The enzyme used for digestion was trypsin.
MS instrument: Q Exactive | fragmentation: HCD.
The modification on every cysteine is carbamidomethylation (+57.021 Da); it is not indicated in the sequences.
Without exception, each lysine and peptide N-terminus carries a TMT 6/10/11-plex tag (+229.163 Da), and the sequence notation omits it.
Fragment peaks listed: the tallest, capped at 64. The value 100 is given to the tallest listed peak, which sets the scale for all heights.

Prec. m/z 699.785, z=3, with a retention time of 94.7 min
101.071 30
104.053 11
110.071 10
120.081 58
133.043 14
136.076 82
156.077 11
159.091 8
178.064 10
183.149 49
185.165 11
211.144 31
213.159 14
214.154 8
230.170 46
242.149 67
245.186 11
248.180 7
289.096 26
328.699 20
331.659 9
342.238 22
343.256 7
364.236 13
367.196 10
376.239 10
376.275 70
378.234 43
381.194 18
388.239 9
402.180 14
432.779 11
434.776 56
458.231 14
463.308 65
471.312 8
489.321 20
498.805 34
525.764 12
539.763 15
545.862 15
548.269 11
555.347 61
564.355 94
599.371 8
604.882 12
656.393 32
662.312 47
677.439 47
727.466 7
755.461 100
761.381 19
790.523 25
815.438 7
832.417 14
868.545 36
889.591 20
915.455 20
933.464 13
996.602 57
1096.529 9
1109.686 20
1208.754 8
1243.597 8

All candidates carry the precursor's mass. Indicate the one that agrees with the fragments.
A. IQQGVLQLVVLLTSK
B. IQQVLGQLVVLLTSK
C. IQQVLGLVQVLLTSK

A

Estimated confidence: 99%
Peak labels:
- 101.071: imm Q
- 230.170: tag ion
- 343.256: b1
- 376.275: y1
- 463.308: y2
- 471.312: b2
- 564.355: y3
- 599.371: b3
- 656.393: b4
- 677.439: y4
- 727.466: a5
- 755.461: b5
- 790.523: y5
- 868.545: b6
- 889.591: y6
- 996.602: b7
- 1109.686: b8
- 1208.754: b9